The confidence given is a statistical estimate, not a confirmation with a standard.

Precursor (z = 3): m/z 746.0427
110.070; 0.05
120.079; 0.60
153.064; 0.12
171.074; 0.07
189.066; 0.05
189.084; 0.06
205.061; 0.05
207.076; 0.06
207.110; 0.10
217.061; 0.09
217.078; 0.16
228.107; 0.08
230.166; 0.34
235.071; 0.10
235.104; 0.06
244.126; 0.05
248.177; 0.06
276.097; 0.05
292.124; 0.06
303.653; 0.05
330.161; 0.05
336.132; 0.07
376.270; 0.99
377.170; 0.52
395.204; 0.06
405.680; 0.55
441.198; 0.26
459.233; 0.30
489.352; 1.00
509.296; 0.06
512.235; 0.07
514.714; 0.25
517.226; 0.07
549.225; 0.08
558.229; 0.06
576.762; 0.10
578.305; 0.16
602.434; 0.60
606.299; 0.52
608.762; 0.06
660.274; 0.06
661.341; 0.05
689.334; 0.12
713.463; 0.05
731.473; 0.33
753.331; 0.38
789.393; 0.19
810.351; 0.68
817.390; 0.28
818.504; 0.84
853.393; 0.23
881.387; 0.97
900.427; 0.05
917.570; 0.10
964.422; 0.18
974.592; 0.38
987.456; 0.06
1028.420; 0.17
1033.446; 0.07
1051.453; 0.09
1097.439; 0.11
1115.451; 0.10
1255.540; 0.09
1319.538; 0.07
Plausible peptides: {"(tmt)-NDFM(ox)GAM(ox)SFGVSELLK(tmt)": "almost certain, 99%"}
Monoisotopic mass: 2235.1321 Da | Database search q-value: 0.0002 | Protein match: Protein kinase C gamma type (Prkcg, P63318) | Position in protein: 253-268 | Stretches of unproven order: N1-D2
Annotated peaks:
110.070; 0.05 (unassigned)
120.079; 0.60 (imm(F))
153.064; 0.12 (unassigned)
171.074; 0.07 (unassigned)
189.066; 0.05 (unassigned)
189.084; 0.06 (internal-SE-CO)
205.061; 0.05 (internal-M(ox)G)
207.076; 0.06 (internal-M(ox)S-CO)
207.110; 0.10 (internal-SF-CO)
217.061; 0.09 (internal-M(ox)S-H2O)
217.078; 0.16 (internal-SE)
228.107; 0.08 (unassigned)
230.166; 0.34 (intact tag)
235.071; 0.10 (internal-M(ox)S)
235.104; 0.06 (internal-SF)
244.126; 0.05 (internal-GVS)
248.177; 0.06 (unassigned)
276.097; 0.05 (internal-M(ox)GA)
292.124; 0.06 (internal-SFG)
303.653; 0.05 (unassigned)
330.161; 0.05 (internal-SEL)
336.132; 0.07 (unassigned)
376.270; 0.99 (y1)
377.170; 0.52 (unassigned)
395.204; 0.06 (unassigned)
405.680; 0.55 (unassigned)
441.198; 0.26 (unassigned)
459.233; 0.30 (b2)
489.352; 1.00 (y2)
509.296; 0.06 (unassigned)
512.235; 0.07 (unassigned)
514.714; 0.25 (unassigned)
517.226; 0.07 (unassigned)
549.225; 0.08 (unassigned)
558.229; 0.06 (unassigned)
576.762; 0.10 (unassigned)
578.305; 0.16 (a3)
602.434; 0.60 (y3)
606.299; 0.52 (b3)
608.762; 0.06 (unassigned)
660.274; 0.06 (unassigned)
661.341; 0.05 (unassigned)
689.334; 0.12 (b4-CH4SO)
713.463; 0.05 (y4-H2O)
731.473; 0.33 (y4)
753.331; 0.38 (b4)
789.393; 0.19 (unassigned)
810.351; 0.68 (b5)
817.390; 0.28 (b6-CH4SO)
818.504; 0.84 (y5)
853.393; 0.23 (a6)
881.387; 0.97 (b6)
900.427; 0.05 (unassigned)
917.570; 0.10 (y6)
964.422; 0.18 (b7-CH4SO)
974.592; 0.38 (y7)
987.456; 0.06 (unassigned)
1028.420; 0.17 (b7)
1033.446; 0.07 (unassigned)
1051.453; 0.09 (b8-CH4SO)
1097.439; 0.11 (b8-H2O)
1115.451; 0.10 (b8)
1255.540; 0.09 (b10-CH4SO)
1319.538; 0.07 (b10)

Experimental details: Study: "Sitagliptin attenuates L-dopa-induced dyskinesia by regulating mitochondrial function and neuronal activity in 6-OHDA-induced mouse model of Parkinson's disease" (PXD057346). In terms of species, the sample is from Mus musculus. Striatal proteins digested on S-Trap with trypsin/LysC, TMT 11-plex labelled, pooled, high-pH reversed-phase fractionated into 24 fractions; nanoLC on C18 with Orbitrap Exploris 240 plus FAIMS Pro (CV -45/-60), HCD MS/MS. Experimental condition: run type: fraction series; material: striatum; mixed conditions: vehicle + L-dopa and sitagliptin + L-dopa; fraction: fraction 03. The digest was prepared with trypsin. Recorded with HCD fragmentation (instrument: Orbitrap Exploris 240).